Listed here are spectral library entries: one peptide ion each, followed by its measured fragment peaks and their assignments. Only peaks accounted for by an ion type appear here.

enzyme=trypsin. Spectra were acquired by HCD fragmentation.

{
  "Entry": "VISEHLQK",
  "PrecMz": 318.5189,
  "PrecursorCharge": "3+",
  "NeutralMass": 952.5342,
  "peaks": [[129.102,1.00,"y1-H2O"],[130.086,0.37,"y1-NH3"],[147.113,0.61,"y1"],[185.165,0.42,"a2"],[258.145,0.09,"y2-NH3"],[263.163,0.11,"y4++"],[354.141,0.18,"int SEH"],[371.197,0.26,"y6++"],[388.254,0.21,"y3"],[427.738,0.09,"y7++"],[467.222,0.14,"int ISEH"],[525.313,0.17,"y4"],[654.356,0.08,"y5"],[741.389,0.35,"y6"]]
}
Reliability: 99%

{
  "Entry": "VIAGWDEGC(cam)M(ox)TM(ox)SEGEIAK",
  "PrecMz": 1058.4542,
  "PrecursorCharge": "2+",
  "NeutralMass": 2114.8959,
  "peaks": [[129.102,0.36,"y1-H2O"],[147.112,0.45,"y1"],[159.091,0.52,"W immonium"],[185.164,1.00,"a2"],[213.159,0.83,"b2"],[218.149,0.76,"y2"],[284.195,0.31,"b3"],[315.144,0.32,"int AGW"],[331.233,0.46,"y3"],[430.172,0.54,"int AGWD"],[517.298,0.73,"y5"],[733.371,0.74,"y7"],[880.405,0.33,"y8"],[952.377,0.31,"y17++"],[981.459,0.44,"y9"],[1064.497,0.28,"y10-CH4SO"],[1128.494,0.37,"y10"],[1224.515,0.27,"y11-CH4SO"],[1281.544,0.79,"y12-CH4SO"],[1288.521,0.25,"y11"],[1345.540,0.90,"y12"],[1525.613,0.58,"y14-CH4SO"],[1589.602,0.54,"y14"]]
}
Reliability: 99%

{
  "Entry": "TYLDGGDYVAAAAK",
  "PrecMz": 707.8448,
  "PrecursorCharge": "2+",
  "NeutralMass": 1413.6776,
  "peaks": [[129.102,0.14,"y1-H2O"],[130.086,0.05,"y1-NH3"],[136.075,0.28,"Y immonium"],[147.112,0.13,"y1"],[201.123,0.09,"y2-NH3"],[218.149,0.07,"y2"],[229.117,0.06,"int LD"],[237.123,1.00,"a2"],[263.138,0.13,"int YV"],[265.118,0.44,"b2"],[289.186,0.05,"y3"],[431.266,0.10,"y5"],[530.326,0.05,"y6"],[693.397,0.07,"y7"],[791.390,0.07,"y8-NH3"],[865.440,0.05,"y9"],[922.460,0.28,"y10"],[1037.489,0.37,"y11"],[1150.573,0.30,"y12"]]
}
Reliability: 99%

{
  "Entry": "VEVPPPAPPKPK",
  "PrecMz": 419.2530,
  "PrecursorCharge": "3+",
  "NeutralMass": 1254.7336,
  "peaks": [[129.102,0.35,"y1-H2O"],[147.113,0.16,"y1"],[169.133,0.14,"int VP-CO"],[195.112,0.12,"int PP"],[197.128,0.17,"int VP"],[201.123,0.64,"a2"],[226.154,0.23,"y2-H2O"],[229.118,0.88,"b2"],[244.165,0.42,"y2"],[283.686,0.27,"y5++"],[323.206,0.28,"int PPK"],[328.185,0.13,"b3"],[363.202,0.25,"int PPPA"],[416.256,0.60,"y8++"],[425.239,0.33,"b4"],[460.253,0.25,"int PPPAP"],[464.783,0.50,"y9++"],[469.313,0.22,"y4"],[522.291,0.45,"b5"],[566.365,1.00,"y5"],[637.399,0.11,"y6"],[734.457,0.40,"y7"],[831.508,0.42,"y8"]]
}
Reliability: 99%

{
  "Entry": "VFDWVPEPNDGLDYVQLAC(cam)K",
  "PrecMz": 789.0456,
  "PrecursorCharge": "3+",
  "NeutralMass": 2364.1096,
  "peaks": [[120.081,0.94,"F immonium"],[129.102,0.60,"y1-H2O"],[136.076,1.00,"Y immonium"],[143.117,0.31,"int GL-CO"],[147.113,0.50,"y1"],[159.091,0.88,"W immonium"],[171.113,0.30,"int GL"],[197.129,0.30,"int VP"],[219.149,0.28,"a2"],[227.102,0.33,"int PE"],[302.112,0.31,"int DW"],[307.143,0.54,"y2"],[362.171,0.53,"b3"],[378.180,0.44,"y3"],[401.184,0.32,"int DWV"],[491.264,0.38,"y4"],[520.255,0.34,"a4"],[548.247,0.51,"b4"],[602.295,0.35,"y5-NH3"],[619.323,0.57,"y5"],[647.318,0.35,"b5"],[718.392,0.46,"y6"],[746.858,0.85,"y13++"],[881.452,0.45,"y7"],[996.481,0.67,"y8"]]
}
Reliability: 99%